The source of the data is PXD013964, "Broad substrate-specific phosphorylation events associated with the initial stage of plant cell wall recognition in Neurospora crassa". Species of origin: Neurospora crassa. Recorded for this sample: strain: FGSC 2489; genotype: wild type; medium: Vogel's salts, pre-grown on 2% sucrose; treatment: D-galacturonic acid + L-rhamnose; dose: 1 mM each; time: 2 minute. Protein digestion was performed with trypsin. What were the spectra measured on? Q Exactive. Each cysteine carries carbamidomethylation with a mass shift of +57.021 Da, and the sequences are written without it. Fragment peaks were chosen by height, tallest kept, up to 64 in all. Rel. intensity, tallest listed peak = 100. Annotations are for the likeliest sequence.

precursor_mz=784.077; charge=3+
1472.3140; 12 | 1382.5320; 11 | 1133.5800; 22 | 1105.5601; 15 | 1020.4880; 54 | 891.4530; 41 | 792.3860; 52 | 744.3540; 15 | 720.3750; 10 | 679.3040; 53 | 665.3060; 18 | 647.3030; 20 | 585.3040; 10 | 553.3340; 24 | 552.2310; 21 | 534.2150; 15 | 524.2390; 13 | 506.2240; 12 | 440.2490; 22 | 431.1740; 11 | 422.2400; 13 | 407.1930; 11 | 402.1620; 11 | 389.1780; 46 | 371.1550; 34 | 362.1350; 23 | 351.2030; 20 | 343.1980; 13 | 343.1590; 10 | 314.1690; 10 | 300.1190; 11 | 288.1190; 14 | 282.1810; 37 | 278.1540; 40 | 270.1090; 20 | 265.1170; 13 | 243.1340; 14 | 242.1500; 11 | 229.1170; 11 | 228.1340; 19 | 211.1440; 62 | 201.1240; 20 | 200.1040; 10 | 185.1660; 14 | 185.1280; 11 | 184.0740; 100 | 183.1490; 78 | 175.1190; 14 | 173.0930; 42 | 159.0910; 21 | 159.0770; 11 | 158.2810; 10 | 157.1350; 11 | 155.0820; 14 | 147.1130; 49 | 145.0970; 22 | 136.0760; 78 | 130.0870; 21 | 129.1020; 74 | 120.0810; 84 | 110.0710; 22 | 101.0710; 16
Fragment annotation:
ion	m/z
y1-H2O	129.1020
y1-NH3	130.0870
imm(Y)	136.0760
a2	145.0970
y1	147.1130
b2-H2O	155.0820
internal AS	159.0770
b2	173.0930
internal IP-CO	183.1490
internal LA	185.1280
internal EV-CO	201.1240
internal IP	211.1440
internal LN	228.1340
internal EV	229.1170
internal LE	243.1340
internal TY	265.1170
b3-H2O	270.1090
y2	278.1540
internal PLA	282.1810
b3	288.1190
internal LASA	343.1980
b4-H2O	371.1550
y3-H2O	389.1780
internal NSAE	402.1620
y3	407.1930
internal PLASA	440.2490
b5-H2O	534.2150
b5	552.2310
internal PLASAL	553.3340
b6-H2O	647.3030
b6	665.3060
y6	679.3040
b7-H2O	744.3540
y7	792.3860
y8	891.4530
y9	1020.4880
y10	1133.5800
Peptide call: ATDTYIPLASALLEVLNSAEMK
Posterior probability: 99%
Close rivals: n/a
Modified residues: none; Formula: C104H172N24O35S; Calculated mass: 2349.2138 Da; Intensity explained: 69%; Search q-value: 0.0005; Observed mass: 2349.209 Da; Order taken from the database: A1-T2, T4-Y5, P7-L12, N17-A19